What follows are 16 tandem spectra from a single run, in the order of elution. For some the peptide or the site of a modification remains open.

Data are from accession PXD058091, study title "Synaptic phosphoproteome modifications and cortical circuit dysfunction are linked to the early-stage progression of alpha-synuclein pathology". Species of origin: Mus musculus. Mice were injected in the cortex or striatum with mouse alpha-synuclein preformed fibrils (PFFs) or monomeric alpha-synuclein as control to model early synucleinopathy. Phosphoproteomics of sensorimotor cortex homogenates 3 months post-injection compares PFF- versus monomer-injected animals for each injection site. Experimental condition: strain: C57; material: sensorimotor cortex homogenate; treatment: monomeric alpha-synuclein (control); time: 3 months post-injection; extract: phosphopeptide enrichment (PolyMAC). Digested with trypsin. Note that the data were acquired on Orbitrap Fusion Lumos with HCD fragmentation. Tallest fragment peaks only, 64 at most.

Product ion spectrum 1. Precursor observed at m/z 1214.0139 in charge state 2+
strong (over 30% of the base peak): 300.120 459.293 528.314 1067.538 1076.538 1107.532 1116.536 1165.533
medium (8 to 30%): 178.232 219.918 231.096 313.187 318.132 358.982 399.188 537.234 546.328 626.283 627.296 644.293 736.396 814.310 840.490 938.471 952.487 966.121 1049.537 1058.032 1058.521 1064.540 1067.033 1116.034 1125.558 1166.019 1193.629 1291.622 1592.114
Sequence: TESVTSGPLS(ph)PEGS(ph)PSKS(ph)PSKK 25%; TESVTS(ph)GPLSPEGS(ph)PSKS(ph)PSKK 10%; TESVT(ph)SGPLSPEGS(ph)PSKS(ph)PSKK 5%
Too few site-determining ions to place the modification firmly.
Fragment annotation, assuming the first: 231.10 is b2, 300.12 is b3-18, 313.19 is int PSK, 318.13 is b3, 399.19 is b4-18, 459.29 is y4, 528.31 is y5-98, 626.28 is y5, 644.29 is b7-18, 840.49 is y8-98, 938.47 is y8

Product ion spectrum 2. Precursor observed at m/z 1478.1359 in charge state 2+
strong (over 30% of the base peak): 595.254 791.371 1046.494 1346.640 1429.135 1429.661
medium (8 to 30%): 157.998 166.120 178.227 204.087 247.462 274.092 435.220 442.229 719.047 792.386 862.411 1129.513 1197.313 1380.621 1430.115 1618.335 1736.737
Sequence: GS(ph)EPETPSEKVEGSN(deam)GAATPSAPVC(cam)GSGSK 55%
Fragment annotation: 435.22 is y5, 442.23 is int PSEK, 595.25 is y6, 791.37 is y8, 862.41 is y9, 1046.49 is y11, 1346.64 is y15, 1429.14 is prec-98^2

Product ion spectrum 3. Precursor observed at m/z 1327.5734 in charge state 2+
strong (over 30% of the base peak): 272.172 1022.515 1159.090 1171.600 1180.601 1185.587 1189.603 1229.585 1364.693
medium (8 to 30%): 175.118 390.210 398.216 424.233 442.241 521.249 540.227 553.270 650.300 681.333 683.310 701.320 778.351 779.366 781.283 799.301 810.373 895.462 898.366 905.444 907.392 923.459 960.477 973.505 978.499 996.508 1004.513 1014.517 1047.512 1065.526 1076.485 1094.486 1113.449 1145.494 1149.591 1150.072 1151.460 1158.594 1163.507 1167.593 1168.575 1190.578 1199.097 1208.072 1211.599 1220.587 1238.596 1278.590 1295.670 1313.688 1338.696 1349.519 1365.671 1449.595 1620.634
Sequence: AKTDHGAEIVY(ph)KS(ph)PVVSGDTS(ph)PR 70%
Fragment annotation: 175.12 is y1, 272.17 is y2, 442.24 is y4-98, 540.23 is y4, 553.27 is b5, 681.33 is b7, 701.32 is y7-98, 781.28 is y7-18, 799.30 is y7, 810.37 is b8, 895.46 is a9, 898.37 is y8, 905.44 is b9-18, 923.46 is b9, 996.51 is y10-98, 1004.51 is b10-18, 1022.52 is b10, 1076.49 is y10-18, 1094.49 is y10, 1163.51 is y11-98, 1278.59 is prec-98^2

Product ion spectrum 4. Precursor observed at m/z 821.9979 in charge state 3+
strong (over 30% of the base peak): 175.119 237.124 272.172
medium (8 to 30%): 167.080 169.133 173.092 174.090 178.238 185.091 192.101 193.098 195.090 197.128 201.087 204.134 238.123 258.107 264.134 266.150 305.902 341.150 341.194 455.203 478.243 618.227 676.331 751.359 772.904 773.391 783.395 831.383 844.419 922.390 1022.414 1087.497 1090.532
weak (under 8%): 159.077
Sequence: TYSEC(cam)EDGTYS(ph)PEISWHHGK selected as M+1 45%; T(ph)YSEC(cam)EDGTYSPEISWHHGK selected as M+1 15%; TY(ph)SEC(cam)EDGTYSPEISWHHGK selected as M+1 10%; TYS(ph)EC(cam)EDGTYSPEISWHHGK selected as M+1 5%
Too few site-determining ions to place the modification firmly.
Fragment annotation, assuming the first: 204.13 is y2, 237.12 is a2, 341.19 is y3, 478.24 is y4, 751.36 is y6, 1090.53 is y9

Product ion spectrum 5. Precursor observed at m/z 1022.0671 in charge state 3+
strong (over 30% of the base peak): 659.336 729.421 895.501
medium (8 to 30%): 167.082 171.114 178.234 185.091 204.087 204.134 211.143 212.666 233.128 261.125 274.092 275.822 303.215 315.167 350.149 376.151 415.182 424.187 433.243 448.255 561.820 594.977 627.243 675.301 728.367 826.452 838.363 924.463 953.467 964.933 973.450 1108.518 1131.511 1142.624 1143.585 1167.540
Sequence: LGEDPYYTENGGGQGYS(ph)SGPGAS(ph)PETQGK selected as M+1 40%; LGEDPYYTENGGGQGYSS(ph)GPGAS(ph)PETQGK selected as M+1 30%; LGEDPYYTENGGGQGY(ph)SSGPGAS(ph)PETQGK selected as M+1 15%
Too few site-determining ions to place the modification firmly.
From protein: Hematopoietic progenitor cell antigen CD34 (Cd34, Q64314) | Protein's organism: Mus musculus
Fragment annotation, assuming the first: 171.11 is b2, 204.13 is y2, 315.17 is y3-17, 376.15 is int DPY, 415.18 is b4, 424.19 is int PYY, 433.24 is y4, 659.34 is y6, 675.30 is b6, 728.37 is y7-98, 838.36 is b7, 953.47 is y10-98

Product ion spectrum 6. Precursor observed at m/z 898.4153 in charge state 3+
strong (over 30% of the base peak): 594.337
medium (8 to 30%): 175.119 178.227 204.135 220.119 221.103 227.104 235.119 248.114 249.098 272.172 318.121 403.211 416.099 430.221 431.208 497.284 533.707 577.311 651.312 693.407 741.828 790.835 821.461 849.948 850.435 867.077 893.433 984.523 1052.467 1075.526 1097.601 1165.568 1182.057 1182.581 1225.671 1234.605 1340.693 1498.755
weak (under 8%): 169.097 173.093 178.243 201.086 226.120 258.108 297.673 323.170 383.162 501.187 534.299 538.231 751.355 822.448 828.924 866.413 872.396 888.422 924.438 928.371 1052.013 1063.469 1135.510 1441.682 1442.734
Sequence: ISETSAMC(cam)VRKSY(ph)SPASGPPFSPR selected as M+1 20%; ISETSAMC(cam)VRKSYS(ph)PASGPPFSPR selected as M+1 10%; ISETSAMC(cam)VRKSYSPASGPPFS(ph)PR selected as M+1 10%
Too few site-determining ions to place the modification firmly.
Fragment annotation, assuming the first: 175.12 is y1, 272.17 is y2, 431.21 is b4, 1052.47 is y18^2, 1135.51 is b10, 1182.06 is y21^2

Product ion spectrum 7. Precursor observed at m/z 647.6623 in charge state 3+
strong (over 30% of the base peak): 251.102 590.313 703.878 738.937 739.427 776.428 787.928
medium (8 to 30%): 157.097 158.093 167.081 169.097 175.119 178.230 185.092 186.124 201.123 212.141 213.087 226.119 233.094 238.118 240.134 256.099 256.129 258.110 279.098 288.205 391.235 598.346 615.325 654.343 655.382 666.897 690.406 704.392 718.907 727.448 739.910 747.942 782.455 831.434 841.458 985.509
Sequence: DYSPAVSGLRS(ph)PITIQR selected as M+1 75%; DYSPAVS(ph)GLRSPITIQR selected as M+1 15%
Too few site-determining ions to place the modification firmly.
From protein: Microtubule-associated serine/threonine-protein kinase 1 (Mast1, Q9R1L5) | Protein's organism: Mus musculus
Fragment annotation, assuming the first: 157.10 is int SP-28, 158.09 is y1-17, 167.08 is int SP-18, 169.10 is int PA, 175.12 is y1, 185.09 is int SP, 238.12 is int SPA-18, 251.10 is a2, 256.13 is int SPA, 279.10 is b2, 654.34 is y11^2, 690.41 is y13-98^2, 703.88 is y12^2, 727.45 is y6, 738.94 is y14-98^2, 782.46 is y15-98^2, 787.93 is y14^2, 831.43 is y15^2

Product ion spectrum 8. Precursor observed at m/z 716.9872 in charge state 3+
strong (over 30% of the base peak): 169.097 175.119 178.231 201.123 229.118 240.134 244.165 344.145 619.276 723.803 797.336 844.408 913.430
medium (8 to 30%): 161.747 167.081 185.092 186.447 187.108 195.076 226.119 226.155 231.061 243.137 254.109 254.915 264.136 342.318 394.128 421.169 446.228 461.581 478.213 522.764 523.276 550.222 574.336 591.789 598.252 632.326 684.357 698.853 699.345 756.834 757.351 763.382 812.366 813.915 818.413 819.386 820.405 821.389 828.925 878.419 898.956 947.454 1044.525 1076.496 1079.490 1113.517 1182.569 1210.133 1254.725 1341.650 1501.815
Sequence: DDYLETLSS(ph)PKEC(cam)GLGQR selected as M+1 35%; DDYLET(ph)LSSPKEC(cam)GLGQR selected as M+1 15%; DDYLETLS(ph)SPKEC(cam)GLGQR selected as M+1 15%
Too few site-determining ions to place the modification firmly.
Fragment annotation, assuming the first: 175.12 is y1, 231.06 is b2, 394.13 is b3, 522.76 is y9^2, 756.83 is y13^2, 812.37 is y14-18^2, 819.39 is y7, 828.93 is y15-98^2, 947.45 is y8, 1044.53 is y9

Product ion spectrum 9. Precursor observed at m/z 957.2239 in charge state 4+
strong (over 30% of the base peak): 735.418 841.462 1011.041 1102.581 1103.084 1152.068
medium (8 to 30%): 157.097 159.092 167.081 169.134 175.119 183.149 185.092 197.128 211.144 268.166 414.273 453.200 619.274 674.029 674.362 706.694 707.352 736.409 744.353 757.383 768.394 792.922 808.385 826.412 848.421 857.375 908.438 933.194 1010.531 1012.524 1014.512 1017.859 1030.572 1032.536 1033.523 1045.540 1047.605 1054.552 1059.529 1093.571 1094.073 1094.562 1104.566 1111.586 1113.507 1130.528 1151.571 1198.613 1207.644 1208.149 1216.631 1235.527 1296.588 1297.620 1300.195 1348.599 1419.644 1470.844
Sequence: IAKTPS(ph)PPEEPSPLPSPTAS(ph)PN(deam)HTLAPASPAPVRPR 90%
Chemical formula: C163H263N45O57P2 | Explained intensity: 49%
Fragment annotation: 175.12 is y1, 268.17 is int APV, 414.27 is b4, 453.20 is int PPEE, 706.69 is y20^3, 735.42 is y14^2, 792.92 is y15^2, 841.46 is y16^2, 1010.53 is y20-98^2, 1011.04 is y20-98^2+i, 1030.57 is y10-17, 1032.54 is b10-98, 1047.61 is y10, 1059.53 is y20^2, 1102.58 is y22-98^2, 1103.08 is y22-98^2+i, 1130.53 is b10, 1151.57 is y22^2, 1152.07 is y22^2+i, 1207.64 is y24-98^2, 1208.15 is y24-98^2+i, 1216.63 is b12-98, 1296.59 is b12-18

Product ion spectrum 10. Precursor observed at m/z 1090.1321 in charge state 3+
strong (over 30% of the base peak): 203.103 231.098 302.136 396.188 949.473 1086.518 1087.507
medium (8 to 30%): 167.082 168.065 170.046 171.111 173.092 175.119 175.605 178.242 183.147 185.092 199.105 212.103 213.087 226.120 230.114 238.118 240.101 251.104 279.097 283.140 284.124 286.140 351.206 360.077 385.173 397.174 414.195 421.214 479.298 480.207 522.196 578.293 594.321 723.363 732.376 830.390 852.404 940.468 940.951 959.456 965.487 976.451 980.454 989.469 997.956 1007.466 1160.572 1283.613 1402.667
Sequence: no confident match

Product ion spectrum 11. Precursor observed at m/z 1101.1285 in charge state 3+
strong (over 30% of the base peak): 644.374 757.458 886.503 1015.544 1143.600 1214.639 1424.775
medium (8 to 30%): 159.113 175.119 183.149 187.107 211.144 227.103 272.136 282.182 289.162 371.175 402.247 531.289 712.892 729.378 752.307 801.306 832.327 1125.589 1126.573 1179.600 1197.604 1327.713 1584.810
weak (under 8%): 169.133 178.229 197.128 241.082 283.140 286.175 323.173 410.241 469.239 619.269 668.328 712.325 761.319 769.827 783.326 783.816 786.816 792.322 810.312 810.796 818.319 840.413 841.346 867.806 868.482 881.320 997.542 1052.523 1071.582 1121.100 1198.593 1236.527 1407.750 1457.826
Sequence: SVVNS(ph)PHHS(ph)TQS(ph)DTC(cam)PLAQEEILEINR 30%; SVVNS(ph)PHHST(ph)QS(ph)DTC(cam)PLAQEEILEINR 10%; SVVNS(ph)PHHS(ph)T(ph)QSDTC(cam)PLAQEEILEINR 5%
Too few site-determining ions to place the modification firmly.
Fragment annotation, assuming the first: 159.11 is a2, 175.12 is y1, 183.15 is int PL-28, 187.11 is b2, 211.14 is int PL, 272.14 is y2-17, 282.18 is int PLA, 286.18 is b3, 289.16 is y2, 371.18 is int C(cam)PL, 402.25 is y3, 410.24 is int PLAQ, 469.24 is b5-98, 531.29 is y4, 644.37 is y5, 668.33 is int PLAQEE, 712.89 is y12^2, 757.46 is y6, 783.33 is b7-18, 840.41 is b8-98, 868.48 is y7-18, 886.50 is y7, 997.54 is y8-18, 1015.54 is y8, 1125.59 is y9-18, 1126.57 is y9-17, 1143.60 is y9, 1197.60 is y10-17, 1214.64 is y10, 1236.53 is b11-98, 1327.71 is y11, 1407.75 is y12-17, 1424.78 is y12, 1584.81 is y13

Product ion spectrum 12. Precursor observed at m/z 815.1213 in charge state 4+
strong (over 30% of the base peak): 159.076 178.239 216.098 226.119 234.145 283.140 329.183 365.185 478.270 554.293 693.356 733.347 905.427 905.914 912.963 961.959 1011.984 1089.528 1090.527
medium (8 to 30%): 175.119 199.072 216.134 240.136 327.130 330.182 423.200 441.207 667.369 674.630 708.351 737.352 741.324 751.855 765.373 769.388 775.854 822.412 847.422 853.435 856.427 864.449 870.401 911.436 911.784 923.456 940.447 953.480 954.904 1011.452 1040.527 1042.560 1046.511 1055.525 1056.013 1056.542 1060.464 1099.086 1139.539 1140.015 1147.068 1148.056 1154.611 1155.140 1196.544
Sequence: SAGPQSQLLAS(ph)VIAEKSRS(ph)PS(ph)TESQLMSK 25%; SAGPQSQLLASVIAEKS(ph)RS(ph)PS(ph)TESQLMSK 25%; SAGPQSQLLAS(ph)VIAEKS(ph)RSPS(ph)TESQLMSK 5%
Too few site-determining ions to place the modification firmly.
Fragment annotation, assuming the first: 159.08 is b2, 216.10 is b3, 216.13 is y2-18, 226.12 is int AGP, 234.15 is y2, 283.14 is int GPQ, 329.18 is int SQL, 365.19 is y3, 423.20 is b5-18, 441.21 is b5, 478.27 is y4, 554.29 is int PQSQL, 693.36 is y6, 769.39 is b8, 822.41 is y7, 864.45 is b9-18, 905.43 is y8-18, 923.46 is y8, 954.90 is y16-17^2, 1011.45 is y17-17^2, 1060.46 is y18-18^2, 1089.53 is y10-98, 1090.53 is y10-98+i

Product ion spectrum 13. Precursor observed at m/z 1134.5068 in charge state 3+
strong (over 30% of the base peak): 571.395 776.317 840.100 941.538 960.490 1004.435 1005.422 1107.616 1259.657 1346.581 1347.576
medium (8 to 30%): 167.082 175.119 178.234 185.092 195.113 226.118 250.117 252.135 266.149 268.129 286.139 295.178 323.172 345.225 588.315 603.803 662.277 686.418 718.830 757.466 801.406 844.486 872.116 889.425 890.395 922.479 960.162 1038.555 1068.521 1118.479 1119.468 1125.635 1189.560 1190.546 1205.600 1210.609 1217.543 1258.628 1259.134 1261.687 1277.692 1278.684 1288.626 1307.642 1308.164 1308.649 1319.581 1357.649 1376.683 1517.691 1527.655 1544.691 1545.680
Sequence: RDTSSNDIN(deam)GGVEPT(ph)PSTVSTPS(ph)PSADLLGLR 85%
Chemical formula: C134H223N39O60P2 | Explained intensity: 44% | From protein: AP-2 complex subunit alpha-1 (Ap2a1, P17426) | Protein's organism: Mus musculus
Fragment annotation: 175.12 is y1, 286.14 is int IN(deam)G, 345.23 is y3, 571.40 is y5, 686.42 is y6, 757.47 is y7, 776.32 is b7, 844.49 is y8, 889.43 is y17^2, 941.54 is y9, 1004.44 is b9, 1107.62 is y11-98, 1118.48 is b11, 1190.55 is y23-18^2, 1205.60 is y11, 1217.54 is b12, 1288.63 is y12-18, 1346.58 is b13, 1347.58 is b13+i

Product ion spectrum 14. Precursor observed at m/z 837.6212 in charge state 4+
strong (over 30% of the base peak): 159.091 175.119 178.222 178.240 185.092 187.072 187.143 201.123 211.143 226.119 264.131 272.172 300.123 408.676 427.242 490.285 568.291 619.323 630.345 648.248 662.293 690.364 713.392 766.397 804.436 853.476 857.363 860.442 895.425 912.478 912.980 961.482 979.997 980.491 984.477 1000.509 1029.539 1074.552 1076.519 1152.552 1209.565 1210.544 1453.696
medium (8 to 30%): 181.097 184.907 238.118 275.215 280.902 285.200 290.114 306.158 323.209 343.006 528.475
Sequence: SRS(ph)PGT(ph)PAGEGSGSPPKWQIGEQEFEALMR selected as M+1 30%; S(ph)RS(ph)PGTPAGEGSGSPPKWQIGEQEFEALMR selected as M+1 20%; SRS(ph)PGTPAGEGSGS(ph)PPKWQIGEQEFEALMR selected as M+1 15%; S(ph)RSPGT(ph)PAGEGSGSPPKWQIGEQEFEALMR selected as M+1 10%
Too few site-determining ions to place the modification firmly.
Fragment annotation, assuming the first: 159.09 is immonium W, 175.12 is y1, 226.12 is int PAG, 306.16 is y2, 323.21 is int PPK, 408.68 is b8-98^2, 490.29 is y4, 619.32 is y5, 648.25 is b6-98, 766.40 is y6, 895.43 is y7, 980.00 is y16^2, 980.49 is y16^2+i, 1152.55 is y9, 1209.57 is y10

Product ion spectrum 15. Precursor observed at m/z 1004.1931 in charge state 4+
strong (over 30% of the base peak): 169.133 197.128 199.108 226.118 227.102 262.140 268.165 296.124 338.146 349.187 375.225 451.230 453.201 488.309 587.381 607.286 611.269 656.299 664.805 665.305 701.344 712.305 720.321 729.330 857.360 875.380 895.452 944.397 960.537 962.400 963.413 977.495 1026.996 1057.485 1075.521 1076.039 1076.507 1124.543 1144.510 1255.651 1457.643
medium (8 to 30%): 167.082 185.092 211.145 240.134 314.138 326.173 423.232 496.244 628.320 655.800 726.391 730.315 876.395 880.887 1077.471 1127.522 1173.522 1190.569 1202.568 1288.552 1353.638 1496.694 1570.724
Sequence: AEHIC(cam)TYSLS(ph)PSELPVASVEKDS(ph)PES(ph)PFEVIIDK 60%; AEHIC(cam)TYSLS(ph)PSELPVAS(ph)VEKDSPES(ph)PFEVIIDK 25%
Too few site-determining ions to place the modification firmly.
From protein: Reticulon-3 (Rtn3, Q9ES97) | Protein's organism: Mus musculus
Fragment annotation, assuming the first: 167.08 is int PS-18, 169.13 is int PV-28, 185.09 is int PS, 197.13 is int PV, 199.11 is int PE-28, 211.15 is int LP, 226.12 is b4^2, 227.10 is int PE, 262.14 is y2, 268.17 is int PVA, 296.12 is int PSE-18, 314.14 is int PSE, 338.15 is b3, 375.23 is y3, 423.23 is a4, 451.23 is b4, 488.31 is y4, 587.38 is y5, 611.27 is b5, 628.32 is y11-98^2, 664.81 is b12-98^2, 665.31 is b12-98^2+i, 712.31 is b6, 729.33 is b13-98^2, 857.36 is b7-18, 875.38 is b7, 944.40 is b8-18, 960.54 is y8, 962.40 is b8, 1057.49 is b9-18, 1124.54 is y20-98^2, 1127.52 is y9, 1144.51 is b10-98, 1173.52 is y20^2, 1255.65 is y11-98, 1353.64 is y11, 1457.64 is b13-98, 1570.72 is b14-98

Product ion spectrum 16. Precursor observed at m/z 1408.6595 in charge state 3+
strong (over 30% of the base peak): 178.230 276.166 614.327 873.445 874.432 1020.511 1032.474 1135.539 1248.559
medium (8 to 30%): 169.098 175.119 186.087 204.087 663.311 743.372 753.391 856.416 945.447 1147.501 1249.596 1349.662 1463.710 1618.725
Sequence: NAGFTSALLES(ph)PQRGSESSELEFLENTLDFPLSQGDTR selected as M+1 30%; NAGFTSALLESPQRGSES(ph)SELEFLENTLDFPLSQGDTR selected as M+1 5%; NAGFTSALLESPQRGSESS(ph)ELEFLENTLDFPLSQGDTR selected as M+1 5%; NAGFTSALLESPQRGS(ph)ESSELEFLENTLDFPLSQGDTR selected as M+1 5%
Too few site-determining ions to place the modification firmly.
Fragment annotation, assuming the first: 175.12 is y1, 186.09 is b2, 276.17 is y2, 663.31 is y6, 856.42 is y8-17, 873.45 is y8, 1020.51 is y9, 1135.54 is y10, 1349.66 is y12, 1463.71 is y13